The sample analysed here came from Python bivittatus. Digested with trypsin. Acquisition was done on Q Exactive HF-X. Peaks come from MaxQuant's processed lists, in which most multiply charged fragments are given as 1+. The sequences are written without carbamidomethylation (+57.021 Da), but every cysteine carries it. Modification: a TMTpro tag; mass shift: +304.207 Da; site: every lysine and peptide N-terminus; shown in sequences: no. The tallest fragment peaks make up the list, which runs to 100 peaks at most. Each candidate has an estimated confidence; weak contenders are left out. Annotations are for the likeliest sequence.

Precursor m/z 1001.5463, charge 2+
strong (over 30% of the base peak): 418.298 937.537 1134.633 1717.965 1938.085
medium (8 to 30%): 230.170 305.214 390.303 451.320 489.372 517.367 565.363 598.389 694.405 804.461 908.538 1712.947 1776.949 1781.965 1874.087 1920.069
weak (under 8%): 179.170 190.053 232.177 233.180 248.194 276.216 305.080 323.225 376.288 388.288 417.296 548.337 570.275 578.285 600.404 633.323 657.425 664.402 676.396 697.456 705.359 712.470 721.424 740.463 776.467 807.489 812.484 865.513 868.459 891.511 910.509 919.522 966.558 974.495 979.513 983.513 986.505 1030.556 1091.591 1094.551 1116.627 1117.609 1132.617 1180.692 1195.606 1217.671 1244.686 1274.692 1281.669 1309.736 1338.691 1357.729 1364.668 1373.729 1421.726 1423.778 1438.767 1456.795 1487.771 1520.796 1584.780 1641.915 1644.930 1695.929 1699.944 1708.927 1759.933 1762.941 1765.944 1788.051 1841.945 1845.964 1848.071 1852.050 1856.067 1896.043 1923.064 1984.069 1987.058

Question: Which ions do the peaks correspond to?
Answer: 451.320 y1, 565.363 y2, 694.405 y3, 807.489 y4, 908.538 y5, 1134.633 y7, 1281.669 y8, 1338.691 y9, 1584.780 y11, 418.298 b1, 517.367 b2, 664.402 b3, 721.424 b4, 868.459 b5, 1094.551 b7, 1195.606 b8, 548.337 y2-NH3, 676.396 y3-H2O, 891.511 y5-NH3, 1116.627 y7-H2O, 1117.609 y7-NH3, 1217.671 y8-CH4SO, 1274.692 y9-CH4SO, 1421.726 y10-CH4SO, 1520.796 y11-CH4SO, 600.404 b3-CH4SO, 657.425 b4-CH4SO, 804.461 b5-CH4SO, 1030.556 b7-CH4SO, 1244.686 b9-CH4SO, 1373.729 b10-CH4SO, 1487.771 b11-CH4SO, 390.303 a1, 489.372 a2, 570.275 internal PETLE, 305.214 whole tag

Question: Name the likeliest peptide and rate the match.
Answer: IVM(+15.99)GM(+15.99)PETLENK
Probability correct: 0.99

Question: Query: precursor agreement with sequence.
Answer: The calculated m/z comes out at 1001.5459, for an error of +0.4 ppm.

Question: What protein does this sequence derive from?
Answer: Titin (TTN, A0A9F5I8Y1), residues 4338 to 4349.